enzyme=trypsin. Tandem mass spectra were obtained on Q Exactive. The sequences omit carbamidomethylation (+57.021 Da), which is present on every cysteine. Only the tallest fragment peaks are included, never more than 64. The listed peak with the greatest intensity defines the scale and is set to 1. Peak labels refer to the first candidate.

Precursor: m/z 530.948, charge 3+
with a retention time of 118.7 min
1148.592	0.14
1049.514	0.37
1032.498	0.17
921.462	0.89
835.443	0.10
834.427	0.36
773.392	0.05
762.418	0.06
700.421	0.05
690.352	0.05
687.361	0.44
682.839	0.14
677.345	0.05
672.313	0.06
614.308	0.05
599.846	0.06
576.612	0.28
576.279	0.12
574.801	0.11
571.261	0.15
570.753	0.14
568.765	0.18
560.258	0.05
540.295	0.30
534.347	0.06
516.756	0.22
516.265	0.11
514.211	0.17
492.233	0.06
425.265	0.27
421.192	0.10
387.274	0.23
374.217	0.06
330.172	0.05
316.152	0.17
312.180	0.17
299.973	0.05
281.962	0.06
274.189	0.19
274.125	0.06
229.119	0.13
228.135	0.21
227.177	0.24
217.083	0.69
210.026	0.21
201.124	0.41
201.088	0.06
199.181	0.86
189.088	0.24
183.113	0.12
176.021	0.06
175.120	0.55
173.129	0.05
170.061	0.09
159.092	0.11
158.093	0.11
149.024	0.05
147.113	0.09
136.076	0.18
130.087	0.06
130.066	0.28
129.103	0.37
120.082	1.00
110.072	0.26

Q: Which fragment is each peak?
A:
175.120	y1 +R
312.180	y2 +H
425.265	y3 +I
540.295	y4 +D
687.361	y5 +F
834.427	y6 +F
921.462	y7 +S
1049.514	y8 +Q
1148.592	y9 +V
574.801	y9++
682.839	y11++ +SE
227.177	b2 +IL
158.093	y1-NH3
1032.498	y8-NH3
516.265	y8-H2O++
516.756	y8-NH3++
199.181	a2
173.129	int. LS-CO
183.113	int. LS-H2O
189.088	int. SE-CO
201.124	int. LS
217.083	int. SE
228.135	int. VQ
229.119	int. EV
316.152	int. SEV
110.072	H immonium
120.082	F immonium

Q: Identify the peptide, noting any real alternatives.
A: ILSEVQSFFDIHR
Match confidence: 0.99
Lower-ranked matches: nothing close

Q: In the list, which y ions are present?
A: y1, y2, y3, y4, y5, y6, y7, y8, y9 and y11.

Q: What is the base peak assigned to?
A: mz=120.082; ion=F immonium; description=the immonium ion of phenylalanine